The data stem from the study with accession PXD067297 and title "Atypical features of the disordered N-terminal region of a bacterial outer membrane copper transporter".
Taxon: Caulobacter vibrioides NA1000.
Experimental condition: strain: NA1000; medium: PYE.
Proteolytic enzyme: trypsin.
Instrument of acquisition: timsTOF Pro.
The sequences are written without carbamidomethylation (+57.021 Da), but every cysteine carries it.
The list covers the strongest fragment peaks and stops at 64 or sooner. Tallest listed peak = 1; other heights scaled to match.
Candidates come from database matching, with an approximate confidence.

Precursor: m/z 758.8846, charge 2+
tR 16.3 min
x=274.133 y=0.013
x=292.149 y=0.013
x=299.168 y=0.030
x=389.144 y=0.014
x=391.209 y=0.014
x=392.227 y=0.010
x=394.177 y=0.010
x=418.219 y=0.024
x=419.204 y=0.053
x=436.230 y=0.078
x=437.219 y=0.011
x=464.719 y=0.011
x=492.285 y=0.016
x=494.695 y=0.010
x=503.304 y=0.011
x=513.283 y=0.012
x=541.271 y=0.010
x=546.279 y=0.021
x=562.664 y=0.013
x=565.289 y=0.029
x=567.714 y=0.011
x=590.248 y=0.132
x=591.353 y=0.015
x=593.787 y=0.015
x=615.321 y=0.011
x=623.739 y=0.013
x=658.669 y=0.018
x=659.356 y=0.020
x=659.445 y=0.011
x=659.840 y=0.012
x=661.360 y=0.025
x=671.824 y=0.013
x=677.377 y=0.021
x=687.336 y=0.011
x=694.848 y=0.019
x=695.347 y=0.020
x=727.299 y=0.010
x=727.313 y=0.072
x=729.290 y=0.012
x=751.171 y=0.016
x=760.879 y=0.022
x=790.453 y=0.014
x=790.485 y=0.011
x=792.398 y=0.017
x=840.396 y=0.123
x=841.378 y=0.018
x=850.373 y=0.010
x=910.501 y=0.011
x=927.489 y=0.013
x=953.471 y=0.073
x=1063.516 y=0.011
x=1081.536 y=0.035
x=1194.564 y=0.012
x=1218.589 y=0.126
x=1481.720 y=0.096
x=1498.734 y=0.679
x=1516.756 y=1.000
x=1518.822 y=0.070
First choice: QAVHQILHGQDDR
Assignment confidence: very strong, 99%
Molecular formula: C63H101N23O21; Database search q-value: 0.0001; Taxon: Caulobacter vibrioides; Measured neutral mass: 1515.755 Da; Residues whose order the peaks leave open: A2-V3, G9-D12
Peak assignments: {"parent": 1516.76, "y5": 590.25, "y10": 1218.59, "y7": 840.40, "b4": 436.23, "y8": 953.47, "y6": 727.31, "b4-NH3": 419.20, "y9": 1081.54, "b3": 299.17, "b4-H2O": 418.22, "b5-H2O": 546.28, "b6": 677.38, "b6-H2O": 659.36, "y12 2+ M+1": 695.35, "y12 2+": 694.85, "b7": 790.45, "b12 2+": 671.82, "y9-H2O": 1063.52, "b8-NH3": 910.50, "y9 2+": 541.27}